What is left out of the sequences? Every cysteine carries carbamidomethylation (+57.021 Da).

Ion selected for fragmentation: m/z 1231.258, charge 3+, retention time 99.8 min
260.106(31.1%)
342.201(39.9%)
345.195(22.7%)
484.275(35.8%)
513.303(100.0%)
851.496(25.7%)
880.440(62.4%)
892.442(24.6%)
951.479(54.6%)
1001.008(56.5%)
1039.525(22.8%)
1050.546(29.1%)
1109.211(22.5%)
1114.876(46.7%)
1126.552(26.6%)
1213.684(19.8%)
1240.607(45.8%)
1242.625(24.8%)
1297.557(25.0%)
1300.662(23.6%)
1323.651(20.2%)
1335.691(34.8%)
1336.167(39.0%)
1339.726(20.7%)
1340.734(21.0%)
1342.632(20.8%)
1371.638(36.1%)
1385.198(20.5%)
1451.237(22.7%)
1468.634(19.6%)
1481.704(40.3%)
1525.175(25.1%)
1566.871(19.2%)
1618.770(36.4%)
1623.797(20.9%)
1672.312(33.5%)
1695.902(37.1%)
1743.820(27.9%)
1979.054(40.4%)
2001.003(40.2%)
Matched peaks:
880.440  y8
951.479  y9
1050.546  y10
1323.651  y12
1481.704  y14
1618.770  y15
2001.003  y19
1001.008  y19 2+
1242.625  y23 2+
1335.691  y25 2+
1385.198  y26 2+
1623.797  y31 2+
1672.312  y32 2+
484.275  int. LQEL
First choice: SFNPGSN(deam)SMVADLQELPATIHSASWVAPTSYLGDK
Assignment confidence: tentative, 40%
Also possible: SFNPGSNSMVADLQ(deam)ELPATIHSASWVAPTSYLGDK [tentative, 40%]; SFNPGSNSMVADLQELPATIHSASWVAPTSYLGDK isolated at M+1 [speculative, 10%]
From protein: Laminin subunit alpha-3 (LAMA3, Q16787)
Position in protein: 1494-1528
Protein's organism: Homo sapiens
Observed mass: 3690.752 Da

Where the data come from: The origin of the sample is Homo sapiens. Experimental condition: material: lung tissue; clinical group: lung adenocarcinoma tumor; method: nanoLC-MS/MS, Q Exactive Plus, data-dependent, label-free. For these spectra the fragmentation method was HCD.